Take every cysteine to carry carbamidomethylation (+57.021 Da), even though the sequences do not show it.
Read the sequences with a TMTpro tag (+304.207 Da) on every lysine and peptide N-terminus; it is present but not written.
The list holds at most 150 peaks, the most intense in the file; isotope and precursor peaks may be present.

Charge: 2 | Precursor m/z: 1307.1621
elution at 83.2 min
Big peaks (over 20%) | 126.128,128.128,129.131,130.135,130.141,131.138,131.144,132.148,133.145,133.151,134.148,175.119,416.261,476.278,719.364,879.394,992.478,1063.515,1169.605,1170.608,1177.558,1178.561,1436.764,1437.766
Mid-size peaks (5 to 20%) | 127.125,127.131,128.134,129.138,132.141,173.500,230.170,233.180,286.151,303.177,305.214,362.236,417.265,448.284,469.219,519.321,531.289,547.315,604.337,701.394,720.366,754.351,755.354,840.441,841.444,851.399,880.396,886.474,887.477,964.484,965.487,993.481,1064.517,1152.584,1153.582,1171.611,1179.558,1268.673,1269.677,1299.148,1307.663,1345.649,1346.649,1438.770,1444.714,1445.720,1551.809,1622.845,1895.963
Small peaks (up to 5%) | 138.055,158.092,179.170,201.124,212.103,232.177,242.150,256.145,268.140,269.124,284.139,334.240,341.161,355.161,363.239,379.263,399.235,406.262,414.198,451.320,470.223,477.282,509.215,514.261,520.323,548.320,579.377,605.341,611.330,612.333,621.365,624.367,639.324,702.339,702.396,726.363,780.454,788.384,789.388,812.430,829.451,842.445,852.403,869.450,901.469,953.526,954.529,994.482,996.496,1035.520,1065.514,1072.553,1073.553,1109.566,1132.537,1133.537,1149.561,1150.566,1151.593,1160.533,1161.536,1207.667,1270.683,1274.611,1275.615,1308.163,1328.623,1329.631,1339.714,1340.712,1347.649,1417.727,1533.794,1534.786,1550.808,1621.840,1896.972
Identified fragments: 175.119 y1 +R, 303.177 y2 +Q, 416.261 y3 +I, 531.289 y4 +D, 701.394 y6 +GI, 829.451 y7 +Q, 886.474 y8 +G, 1072.553 y9 +W, 1169.605 y10 +P, 1268.673 y11 +V, 1339.714 y12 +A, 1436.764 y13 +P, 1550.808 y14 +N, 1621.840 y15 +A, 362.236 b1 +G, 476.278 b2 +N, 547.315 b3 +A, 604.337 b4 +G, 719.364 b5 +D, 879.394 b6 +C, 992.478 b7 +L, 1063.515 b8 +A, 1177.558 b9 +N, 1274.611 b10 +P, 1345.649 b11 +A, 1444.714 b12 +V, 158.092 y1-17, 286.151 y2-17, 399.235 y3-17, 514.261 y4-17, 812.430 y7-17, 869.450 y8-17, 1151.593 y10-18, 1152.584 y10-17, 1533.794 y14-17, 996.496 y18-18^2, 702.339 b5-17, 1160.533 b9-17, 1328.623 b11-17, 334.240 a1, 448.284 a2, 519.321 a3, 851.399 a6, 964.484 a7, 1035.520 a8, 1149.561 a9, 212.103 internal NP, 242.150 internal IQ, 256.145 internal PW-28, 284.139 internal PW, 341.161 internal PWG, 414.198 internal QGID, 469.219 internal PWGQ, 639.324 internal PWGQGI, 305.214 cleaved tag, 126.128 tag reporter, 127.125 tag reporter, 127.131 tag reporter, 128.128 tag reporter, 128.134 tag reporter, 129.131 tag reporter, 129.138 tag reporter, 130.135 tag reporter, 130.141 tag reporter, 131.138 tag reporter, 131.144 tag reporter, 132.141 tag reporter, 132.148 tag reporter, 133.145 tag reporter, 133.151 tag reporter, 134.148 tag reporter, 363.239 b1 M+1, 417.265 y3 M+1, 470.223 internal PWGQ M+1, 477.282 b2 M+1, 520.323 a3 M+1, 548.320 b3 M+1, 605.341 b4 M+1, 702.396 y6 M+1, 720.366 b5 M+1, 852.403 a6 M+1, 880.396 b6 M+1, 887.477 y8 M+1, 965.487 a7 M+1, 993.481 b7 M+1, 994.482 b7 M+2, 1064.517 b8 M+1, 1065.514 b8 M+2, 1073.553 y9 M+1, 1150.566 a9 M+1, 1153.582 y10-17 M+1, 1161.536 b9-17 M+1, 1170.608 y10 M+1, 1171.611 y10 M+2, 1178.561 b9 M+1, 1179.558 b9 M+2, 1269.677 y11 M+1, 1270.683 y11 M+2, 1275.615 b10 M+1, 1329.631 b11-17 M+1, 1340.712 y12 M+1, 1346.649 b11 M+1, 1347.649 b11 M+2, 1437.766 y13 M+1, 1438.770 y13 M+2, 1445.720 b12 M+1, 1534.786 y14-17 M+1
Best hit: GNAGDCLANPAVPWGQGIDIQR
P(correct): 0.99
Modified residues: only the fixed ones | Chemical formula: C106[13C]7H178N32[15N]2O35S | Calculated mass: 2612.3090 Da | Precursor mass error: +0.2 ppm | Intensity explained: 89% | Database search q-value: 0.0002 | Taxon: Rattus norvegicus

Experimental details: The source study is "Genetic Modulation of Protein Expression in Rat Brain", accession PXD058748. Sample origin: Rattus norvegicus. Conditions of this sample: material: whole brain. Protein digestion was performed with trypsin. Acquired on Orbitrap Fusion with HCD.